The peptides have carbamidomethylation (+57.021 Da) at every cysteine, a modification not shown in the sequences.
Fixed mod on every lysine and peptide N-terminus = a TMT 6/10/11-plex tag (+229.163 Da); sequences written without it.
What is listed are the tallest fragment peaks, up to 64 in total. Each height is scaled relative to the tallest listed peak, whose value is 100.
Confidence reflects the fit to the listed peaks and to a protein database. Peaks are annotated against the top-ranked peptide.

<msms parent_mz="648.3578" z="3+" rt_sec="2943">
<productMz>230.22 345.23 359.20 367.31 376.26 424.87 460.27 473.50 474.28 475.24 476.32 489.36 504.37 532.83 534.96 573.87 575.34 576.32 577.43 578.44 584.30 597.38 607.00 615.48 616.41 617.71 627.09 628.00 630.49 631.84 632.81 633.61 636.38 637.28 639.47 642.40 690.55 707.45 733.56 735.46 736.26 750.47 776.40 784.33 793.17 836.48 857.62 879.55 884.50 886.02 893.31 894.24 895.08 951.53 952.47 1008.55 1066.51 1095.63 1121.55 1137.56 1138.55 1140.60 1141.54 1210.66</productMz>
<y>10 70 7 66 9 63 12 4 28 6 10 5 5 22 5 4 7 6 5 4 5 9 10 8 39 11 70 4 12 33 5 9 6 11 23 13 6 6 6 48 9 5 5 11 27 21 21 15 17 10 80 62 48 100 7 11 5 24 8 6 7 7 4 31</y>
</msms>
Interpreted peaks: y2(2+) (367.31), y3(2+) (424.87), y8(2+) (735.46), b8 (1210.66), b2 (474.28), y9(2+) (793.17), b7 (1095.63), y5(2+) (532.83), b5 (879.55), b3 (637.28), y1 (376.26), y2 (733.56), b2 M+1 (475.24), b4 (750.47)
Sequence: EDYIETDDKK
How sure: 99%
Elemental formula: C77[13C]12H142N15[15N]3O29 | Calculated monoisotopic mass: 1942.0504 Da | Error: +0.6 ppm | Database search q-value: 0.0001 | Neutral mass: 1942.052 Da | Order not fixed by the main ion series: T6-D7

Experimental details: Taxon: Homo sapiens. The peptides result from digestion with trypsin. MS/MS on Orbitrap Fusion Lumos, fragmentation by CID. The fragment scans are low resolution (about ±0.5 m/z).